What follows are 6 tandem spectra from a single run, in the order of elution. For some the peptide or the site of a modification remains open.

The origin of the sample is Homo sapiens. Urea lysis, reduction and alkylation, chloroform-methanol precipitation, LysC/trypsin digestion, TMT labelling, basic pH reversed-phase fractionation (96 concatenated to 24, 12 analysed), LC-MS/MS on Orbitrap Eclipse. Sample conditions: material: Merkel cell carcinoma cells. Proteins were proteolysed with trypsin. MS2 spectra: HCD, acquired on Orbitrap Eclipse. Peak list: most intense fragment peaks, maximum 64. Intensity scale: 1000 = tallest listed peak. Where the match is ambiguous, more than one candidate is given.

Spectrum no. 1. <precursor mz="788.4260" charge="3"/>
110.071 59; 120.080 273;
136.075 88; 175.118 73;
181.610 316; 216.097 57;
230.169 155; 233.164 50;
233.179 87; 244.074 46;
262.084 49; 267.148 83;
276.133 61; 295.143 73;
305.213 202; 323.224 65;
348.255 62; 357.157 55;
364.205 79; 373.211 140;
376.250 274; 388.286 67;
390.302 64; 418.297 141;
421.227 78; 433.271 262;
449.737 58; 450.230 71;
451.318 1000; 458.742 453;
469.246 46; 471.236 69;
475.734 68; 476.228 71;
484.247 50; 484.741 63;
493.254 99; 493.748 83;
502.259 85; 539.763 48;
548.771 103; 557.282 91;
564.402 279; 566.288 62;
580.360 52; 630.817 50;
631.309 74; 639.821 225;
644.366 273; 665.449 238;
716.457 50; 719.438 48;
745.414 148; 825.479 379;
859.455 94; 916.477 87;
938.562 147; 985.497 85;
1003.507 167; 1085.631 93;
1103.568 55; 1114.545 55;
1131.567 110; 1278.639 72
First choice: [TMTpro]-AGPNTNGSQFFIC[Carbamidomethyl]TIK[TMTpro] (confidence 0.99)
Fragment matches:
110.071 59 (n/a); 120.080 273 (imm(F));
136.075 88 (n/a); 175.118 73 (n/a);
181.610 316 (n/a); 216.097 57 (internal NT);
230.169 155 (n/a); 233.164 50 (n/a);
233.179 87 (n/a); 244.074 46 (internal C[Carbamidomethyl]T-18);
262.084 49 (internal C[Carbamidomethyl]T); 267.148 83 (internal FF-28);
276.133 61 (internal QF); 295.143 73 (internal FF);
305.213 202 (whole tag); 323.224 65 (n/a);
348.255 62 (a1); 357.157 55 (n/a);
364.205 79 (n/a); 373.211 140 (n/a);
376.250 274 (b1); 388.286 67 (n/a);
390.302 64 (n/a); 418.297 141 (n/a);
421.227 78 (n/a); 433.271 262 (b2);
449.737 58 (n/a); 450.230 71 (n/a);
451.318 1000 (y1); 458.742 453 (n/a);
469.246 46 (n/a); 471.236 69 (n/a);
475.734 68 (n/a); 476.228 71 (n/a);
484.247 50 (n/a); 484.741 63 (n/a);
493.254 99 (n/a); 493.748 83 (n/a);
502.259 85 (n/a); 539.763 48 (n/a);
548.771 103 (n/a); 557.282 91 (n/a);
564.402 279 (y2); 566.288 62 (n/a);
580.360 52 (n/a); 630.817 50 (n/a);
631.309 74 (n/a); 639.821 225 (n/a);
644.366 273 (b4); 665.449 238 (y3);
716.457 50 (n/a); 719.438 48 (n/a);
745.414 148 (b5); 825.479 379 (y4);
859.455 94 (b6); 916.477 87 (b7);
938.562 147 (y5); 985.497 85 (b8-18);
1003.507 167 (b8); 1085.631 93 (y6);
1103.568 55 (a9); 1114.545 55 (b9-17);
1131.567 110 (b9); 1278.639 72 (b10)

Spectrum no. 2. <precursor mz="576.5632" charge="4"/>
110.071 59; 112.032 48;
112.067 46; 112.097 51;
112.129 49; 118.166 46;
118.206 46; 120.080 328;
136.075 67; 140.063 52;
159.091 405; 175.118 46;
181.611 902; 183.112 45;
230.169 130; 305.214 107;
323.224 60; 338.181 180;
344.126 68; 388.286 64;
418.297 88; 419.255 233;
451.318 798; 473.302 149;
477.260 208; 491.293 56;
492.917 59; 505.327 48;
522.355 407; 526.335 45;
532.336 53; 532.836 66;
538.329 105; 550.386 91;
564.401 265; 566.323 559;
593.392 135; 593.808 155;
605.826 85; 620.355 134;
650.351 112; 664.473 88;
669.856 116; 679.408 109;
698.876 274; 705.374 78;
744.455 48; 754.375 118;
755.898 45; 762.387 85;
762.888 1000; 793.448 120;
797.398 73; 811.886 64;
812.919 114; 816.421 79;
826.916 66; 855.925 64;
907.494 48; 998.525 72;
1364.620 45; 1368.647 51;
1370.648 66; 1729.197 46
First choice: [TMTpro]-NFINNPLAQADWAAK[TMTpro] and a sodium ion in place of a proton (+21.982 Da), position not fixed by the fragments (confidence 0.90)
Fragment matches:
110.071 59 (n/a); 112.032 48 (n/a);
112.067 46 (n/a); 112.097 51 (n/a);
112.129 49 (n/a); 118.166 46 (n/a);
118.206 46 (n/a); 120.080 328 (imm(F));
136.075 67 (n/a); 140.063 52 (n/a);
159.091 405 (imm(W)); 175.118 46 (n/a);
181.611 902 (n/a); 183.112 45 (n/a);
230.169 130 (n/a); 305.214 107 (whole tag);
323.224 60 (n/a); 338.181 180 (n/a);
344.126 68 (n/a); 388.286 64 (n/a);
418.297 88 (n/a); 419.255 233 (b1);
451.318 798 (y1); 473.302 149 (n/a);
477.260 208 (n/a); 491.293 56 (n/a);
492.917 59 (n/a); 505.327 48 (y2-17);
522.355 407 (y2); 526.335 45 (n/a);
532.336 53 (n/a); 532.836 66 (n/a);
538.329 105 (a2); 550.386 91 (n/a);
564.401 265 (n/a); 566.323 559 (b2);
593.392 135 (y3); 593.808 155 (y8(2+));
605.826 85 (n/a); 620.355 134 (n/a);
650.351 112 (y9(2+)); 664.473 88 (n/a);
669.856 116 (n/a); 679.408 109 (b3);
698.876 274 (y10(2+)); 705.374 78 (n/a);
744.455 48 (n/a); 754.375 118 (n/a);
755.898 45 (y11(2+)); 762.387 85 (n/a);
762.888 1000 (n/a); 793.448 120 (b4);
797.398 73 (n/a); 811.886 64 (n/a);
812.919 114 (y12(2+)); 816.421 79 (n/a);
826.916 66 (n/a); 855.925 64 (n/a);
907.494 48 (b5); 998.525 72 (n/a);
1364.620 45 (n/a); 1368.647 51 (n/a);
1370.648 66 (n/a); 1729.197 46 (n/a)

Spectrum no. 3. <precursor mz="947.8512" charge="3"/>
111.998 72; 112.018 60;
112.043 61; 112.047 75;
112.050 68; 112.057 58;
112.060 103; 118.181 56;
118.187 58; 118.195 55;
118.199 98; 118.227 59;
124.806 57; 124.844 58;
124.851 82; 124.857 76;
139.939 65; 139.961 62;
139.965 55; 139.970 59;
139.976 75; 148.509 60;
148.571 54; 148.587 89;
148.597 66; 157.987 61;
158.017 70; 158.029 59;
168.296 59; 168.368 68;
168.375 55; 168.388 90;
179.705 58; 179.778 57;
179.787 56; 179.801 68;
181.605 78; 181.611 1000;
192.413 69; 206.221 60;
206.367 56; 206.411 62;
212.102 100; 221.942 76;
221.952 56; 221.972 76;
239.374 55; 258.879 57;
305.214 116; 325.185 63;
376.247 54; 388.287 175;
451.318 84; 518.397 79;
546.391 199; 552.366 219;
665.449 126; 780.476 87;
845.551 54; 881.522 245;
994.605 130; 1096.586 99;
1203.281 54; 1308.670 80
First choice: K[TMTpro]IWC[Carbamidomethyl]FGPDGTGPNILTDITK[TMTpro] (confidence 0.80) / [TMTpro]-KIWC[Carbamidomethyl]FGPDGTGPNILTDITK[TMTpro] (confidence 0.10)
The peaks do not settle the modification site.
Fragment matches under the best match:
111.998 72 (n/a); 112.018 60 (n/a);
112.043 61 (n/a); 112.047 75 (n/a);
112.050 68 (n/a); 112.057 58 (n/a);
112.060 103 (n/a); 118.181 56 (n/a);
118.187 58 (n/a); 118.195 55 (n/a);
118.199 98 (n/a); 118.227 59 (n/a);
124.806 57 (n/a); 124.844 58 (n/a);
124.851 82 (n/a); 124.857 76 (n/a);
139.939 65 (n/a); 139.961 62 (n/a);
139.965 55 (n/a); 139.970 59 (n/a);
139.976 75 (n/a); 148.509 60 (n/a);
148.571 54 (n/a); 148.587 89 (n/a);
148.597 66 (n/a); 157.987 61 (n/a);
158.017 70 (n/a); 158.029 59 (n/a);
168.296 59 (n/a); 168.368 68 (n/a);
168.375 55 (n/a); 168.388 90 (n/a);
179.705 58 (n/a); 179.778 57 (n/a);
179.787 56 (n/a); 179.801 68 (n/a);
181.605 78 (n/a); 181.611 1000 (n/a);
192.413 69 (n/a); 206.221 60 (n/a);
206.367 56 (n/a); 206.411 62 (n/a);
212.102 100 (n/a); 221.942 76 (n/a);
221.952 56 (n/a); 221.972 76 (n/a);
239.374 55 (n/a); 258.879 57 (n/a);
305.214 116 (whole tag); 325.185 63 (internal PNI);
376.247 54 (n/a); 388.287 175 (n/a);
451.318 84 (y1); 518.397 79 (a2);
546.391 199 (b2); 552.366 219 (y2);
665.449 126 (y3); 780.476 87 (y4);
845.551 54 (n/a); 881.522 245 (y5);
994.605 130 (y6); 1096.586 99 (b6);
1203.281 54 (n/a); 1308.670 80 (b8)

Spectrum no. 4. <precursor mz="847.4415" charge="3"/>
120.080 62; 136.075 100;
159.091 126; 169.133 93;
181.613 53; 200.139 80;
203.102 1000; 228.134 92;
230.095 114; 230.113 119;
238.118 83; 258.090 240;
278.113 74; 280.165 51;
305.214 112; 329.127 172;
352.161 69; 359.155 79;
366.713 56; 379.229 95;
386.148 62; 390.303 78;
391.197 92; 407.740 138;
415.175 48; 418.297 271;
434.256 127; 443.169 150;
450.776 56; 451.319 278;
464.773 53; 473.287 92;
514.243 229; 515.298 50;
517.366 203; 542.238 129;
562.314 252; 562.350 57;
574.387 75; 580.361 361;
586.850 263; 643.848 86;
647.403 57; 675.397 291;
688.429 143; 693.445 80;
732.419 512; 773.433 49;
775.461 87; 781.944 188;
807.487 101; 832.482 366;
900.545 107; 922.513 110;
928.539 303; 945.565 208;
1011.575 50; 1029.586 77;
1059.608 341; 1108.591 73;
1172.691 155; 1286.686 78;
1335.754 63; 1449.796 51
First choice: [TMTpro]-IVGNSGLNIYNLYAPC[Carbamidomethyl]AGGVPS (confidence 0.99)
Fragment matches:
120.080 62 (n/a); 136.075 100 (imm(Y));
159.091 126 (n/a); 169.133 93 (n/a);
181.613 53 (n/a); 200.139 80 (n/a);
203.102 1000 (y2); 228.134 92 (n/a);
230.095 114 (n/a); 230.113 119 (n/a);
238.118 83 (n/a); 258.090 240 (n/a);
278.113 74 (n/a); 280.165 51 (n/a);
305.214 112 (whole tag); 329.127 172 (internal APC[Carbamidomethyl]);
352.161 69 (n/a); 359.155 79 (n/a);
366.713 56 (n/a); 379.229 95 (n/a);
386.148 62 (internal PC[Carbamidomethyl]AG); 390.303 78 (a1);
391.197 92 (internal NIY); 407.740 138 (n/a);
415.175 48 (n/a); 418.297 271 (b1);
434.256 127 (n/a); 443.169 150 (internal PC[Carbamidomethyl]AGG);
450.776 56 (n/a); 451.319 278 (n/a);
464.773 53 (n/a); 473.287 92 (n/a);
514.243 229 (n/a); 515.298 50 (n/a);
517.366 203 (b2); 542.238 129 (internal PC[Carbamidomethyl]AGGV);
562.314 252 (n/a); 562.350 57 (n/a);
574.387 75 (b3); 580.361 361 (n/a);
586.850 263 (n/a); 643.848 86 (n/a);
647.403 57 (n/a); 675.397 291 (n/a);
688.429 143 (b4); 693.445 80 (n/a);
732.419 512 (n/a); 773.433 49 (n/a);
775.461 87 (b5); 781.944 188 (n/a);
807.487 101 (n/a); 832.482 366 (b6);
900.545 107 (n/a); 922.513 110 (n/a);
928.539 303 (b7-17); 945.565 208 (b7);
1011.575 50 (n/a); 1029.586 77 (n/a);
1059.608 341 (b8); 1108.591 73 (n/a);
1172.691 155 (b9); 1286.686 78 (n/a);
1335.754 63 (b10); 1449.796 51 (b11)

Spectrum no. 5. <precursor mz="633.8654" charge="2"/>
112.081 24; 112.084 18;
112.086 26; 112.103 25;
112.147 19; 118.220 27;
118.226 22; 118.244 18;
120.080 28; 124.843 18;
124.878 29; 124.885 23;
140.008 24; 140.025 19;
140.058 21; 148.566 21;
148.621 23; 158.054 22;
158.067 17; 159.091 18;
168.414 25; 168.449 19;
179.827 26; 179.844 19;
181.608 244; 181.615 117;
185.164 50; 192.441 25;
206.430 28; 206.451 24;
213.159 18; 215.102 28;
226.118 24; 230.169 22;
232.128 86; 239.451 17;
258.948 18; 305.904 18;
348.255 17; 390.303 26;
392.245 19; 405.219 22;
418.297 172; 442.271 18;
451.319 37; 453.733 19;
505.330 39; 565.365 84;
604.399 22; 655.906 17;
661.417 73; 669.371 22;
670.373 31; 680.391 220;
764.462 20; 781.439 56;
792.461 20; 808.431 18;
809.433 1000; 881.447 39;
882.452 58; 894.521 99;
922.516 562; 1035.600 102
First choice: [TMTpro]-IFDEILVN (confidence 0.98)
Fragment matches:
112.081 24 (n/a); 112.084 18 (n/a);
112.086 26 (n/a); 112.103 25 (n/a);
112.147 19 (n/a); 118.220 27 (n/a);
118.226 22 (n/a); 118.244 18 (n/a);
120.080 28 (imm(F)); 124.843 18 (n/a);
124.878 29 (n/a); 124.885 23 (n/a);
140.008 24 (n/a); 140.025 19 (n/a);
140.058 21 (n/a); 148.566 21 (n/a);
148.621 23 (n/a); 158.054 22 (n/a);
158.067 17 (n/a); 159.091 18 (n/a);
168.414 25 (n/a); 168.449 19 (n/a);
179.827 26 (n/a); 179.844 19 (n/a);
181.608 244 (n/a); 181.615 117 (n/a);
185.164 50 (internal LV-28); 192.441 25 (n/a);
206.430 28 (n/a); 206.451 24 (n/a);
213.159 18 (internal LV); 215.102 28 (y2-17);
226.118 24 (n/a); 230.169 22 (n/a);
232.128 86 (y2); 239.451 17 (n/a);
258.948 18 (n/a); 305.904 18 (n/a);
348.255 17 (n/a); 390.303 26 (a1);
392.245 19 (n/a); 405.219 22 (n/a);
418.297 172 (b1); 442.271 18 (n/a);
451.319 37 (n/a); 453.733 19 (n/a);
505.330 39 (n/a); 565.365 84 (b2);
604.399 22 (n/a); 655.906 17 (n/a);
661.417 73 (n/a); 669.371 22 (n/a);
670.373 31 (n/a); 680.391 220 (b3);
764.462 20 (n/a); 781.439 56 (a4);
792.461 20 (n/a); 808.431 18 (n/a);
809.433 1000 (b4); 881.447 39 (n/a);
882.452 58 (n/a); 894.521 99 (a5);
922.516 562 (b5); 1035.600 102 (b6)

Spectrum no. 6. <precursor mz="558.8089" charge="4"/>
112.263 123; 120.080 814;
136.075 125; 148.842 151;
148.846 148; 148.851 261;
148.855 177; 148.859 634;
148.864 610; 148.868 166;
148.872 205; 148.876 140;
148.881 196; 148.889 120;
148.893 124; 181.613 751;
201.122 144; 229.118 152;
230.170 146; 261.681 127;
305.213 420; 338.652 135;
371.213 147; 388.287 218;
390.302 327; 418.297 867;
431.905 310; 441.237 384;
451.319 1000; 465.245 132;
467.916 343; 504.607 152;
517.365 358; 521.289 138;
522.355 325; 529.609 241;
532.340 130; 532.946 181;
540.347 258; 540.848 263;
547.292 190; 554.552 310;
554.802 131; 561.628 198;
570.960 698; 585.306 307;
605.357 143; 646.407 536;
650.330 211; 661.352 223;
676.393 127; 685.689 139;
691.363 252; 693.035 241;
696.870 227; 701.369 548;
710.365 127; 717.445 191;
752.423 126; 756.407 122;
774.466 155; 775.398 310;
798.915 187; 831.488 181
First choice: [TMTpro]-IVEANPLLEAFGNAK[TMTpro] plus a calcium ion in place of two protons (+37.947 Da), site not determined (confidence 0.90)
Fragment matches:
112.263 123 (n/a); 120.080 814 (imm(F));
136.075 125 (n/a); 148.842 151 (n/a);
148.846 148 (n/a); 148.851 261 (n/a);
148.855 177 (n/a); 148.859 634 (n/a);
148.864 610 (n/a); 148.868 166 (n/a);
148.872 205 (n/a); 148.876 140 (n/a);
148.881 196 (n/a); 148.889 120 (n/a);
148.893 124 (n/a); 181.613 751 (n/a);
201.122 144 (n/a); 229.118 152 (n/a);
230.170 146 (n/a); 261.681 127 (y2(2+));
305.213 420 (whole tag); 338.652 135 (n/a);
371.213 147 (n/a); 388.287 218 (n/a);
390.302 327 (a1); 418.297 867 (b1);
431.905 310 (n/a); 441.237 384 (n/a);
451.319 1000 (y1); 465.245 132 (n/a);
467.916 343 (n/a); 504.607 152 (n/a);
517.365 358 (b2); 521.289 138 (n/a);
522.355 325 (y2); 529.609 241 (n/a);
532.340 130 (n/a); 532.946 181 (n/a);
540.347 258 (n/a); 540.848 263 (n/a);
547.292 190 (n/a); 554.552 310 (precursor-17(4+));
554.802 131 (precursor-17(4+) isotope); 561.628 198 (n/a);
570.960 698 (n/a); 585.306 307 (n/a);
605.357 143 (n/a); 646.407 536 (b3);
650.330 211 (n/a); 661.352 223 (n/a);
676.393 127 (y4-17); 685.689 139 (n/a);
691.363 252 (n/a); 693.035 241 (n/a);
696.870 227 (n/a); 701.369 548 (y10(2+));
710.365 127 (n/a); 717.445 191 (b4);
752.423 126 (n/a); 756.407 122 (n/a);
774.466 155 (n/a); 775.398 310 (n/a);
798.915 187 (n/a); 831.488 181 (b5)